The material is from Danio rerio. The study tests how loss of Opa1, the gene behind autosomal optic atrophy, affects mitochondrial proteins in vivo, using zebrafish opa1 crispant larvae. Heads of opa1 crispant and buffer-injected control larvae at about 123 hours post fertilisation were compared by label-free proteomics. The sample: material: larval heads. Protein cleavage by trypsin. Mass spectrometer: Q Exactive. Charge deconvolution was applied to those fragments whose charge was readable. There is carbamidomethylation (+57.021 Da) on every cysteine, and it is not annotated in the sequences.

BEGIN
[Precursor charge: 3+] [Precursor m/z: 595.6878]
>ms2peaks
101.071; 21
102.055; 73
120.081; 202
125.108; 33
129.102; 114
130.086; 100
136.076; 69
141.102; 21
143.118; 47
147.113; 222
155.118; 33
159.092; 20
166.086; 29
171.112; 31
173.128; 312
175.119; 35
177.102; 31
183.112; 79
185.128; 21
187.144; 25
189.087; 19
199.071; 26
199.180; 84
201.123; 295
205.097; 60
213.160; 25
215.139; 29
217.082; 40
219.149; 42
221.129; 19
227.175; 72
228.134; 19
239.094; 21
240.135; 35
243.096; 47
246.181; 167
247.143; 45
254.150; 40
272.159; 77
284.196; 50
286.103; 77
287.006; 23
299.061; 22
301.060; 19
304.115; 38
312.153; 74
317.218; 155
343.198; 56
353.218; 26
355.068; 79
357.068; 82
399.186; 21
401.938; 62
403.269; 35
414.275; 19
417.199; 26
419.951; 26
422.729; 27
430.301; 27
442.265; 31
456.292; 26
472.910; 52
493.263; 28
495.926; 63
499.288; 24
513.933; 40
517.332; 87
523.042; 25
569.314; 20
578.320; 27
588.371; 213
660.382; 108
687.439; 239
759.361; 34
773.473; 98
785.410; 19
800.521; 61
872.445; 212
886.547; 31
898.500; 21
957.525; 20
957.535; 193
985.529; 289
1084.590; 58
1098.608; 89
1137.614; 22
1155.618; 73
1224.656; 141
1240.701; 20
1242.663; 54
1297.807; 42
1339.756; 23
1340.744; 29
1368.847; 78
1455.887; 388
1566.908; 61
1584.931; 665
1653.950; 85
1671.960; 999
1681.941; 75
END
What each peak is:
m/z 147.11: y1 +K
m/z 246.18: y2 +V
m/z 317.22: y3 +A
m/z 430.30: y4 +I
m/z 517.33: y5 +S
m/z 588.37: y6 +A
m/z 687.44: y7 +V
m/z 800.52: y8 +I
m/z 1297.81: y12
m/z 1368.85: y13 +A
m/z 1455.89: y14 +S
m/z 1584.93: y15 +E
m/z 1671.96: y16 +S
m/z 201.12: b2 +LS
m/z 417.20: b4 +ES
m/z 872.45: b8
m/z 985.53: b9 +L
m/z 493.26: b9 2+
m/z 1098.61: b10 +I
m/z 129.10: y1-H2O
m/z 130.09: y1-NH3
m/z 1566.91: y15-H2O
m/z 1653.95: y16-H2O
m/z 183.11: b2-H2O
m/z 312.15: b3-H2O
m/z 399.19: b4-H2O
m/z 173.13: a2
m/z 957.54: a9
m/z 143.12: VA-CO internal
m/z 171.11: VA internal
m/z 185.13: AL internal
m/z 189.09: SE-CO internal
m/z 199.07: SE-H2O internal
m/z 199.18: LI-CO internal
m/z 213.16: IV internal
m/z 217.08: SE internal
m/z 227.18: LI internal
m/z 254.15: SAL-H2O internal
m/z 272.16: SAL internal
m/z 284.20: IVA internal
m/z 286.10: SES-H2O internal
m/z 304.12: SES internal
m/z 343.20: ASIA internal
m/z 102.06: immonium E
Candidate sequences:
* LSESALRDLIVASIAVK 99%
Modified residues: none
Calculated mass: 1784.0407 Da
Mass error: +0.5 ppm
Intensity explained: 72%
Bonds covered: 14 of 16
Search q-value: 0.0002
From protein: Bifunctional purine biosynthesis protein ATIC (atic, B3DKL0)
Protein positions: 408-424
Precursor neutral mass: 1784.042 Da
Residues whose order the peaks leave open: L6-D8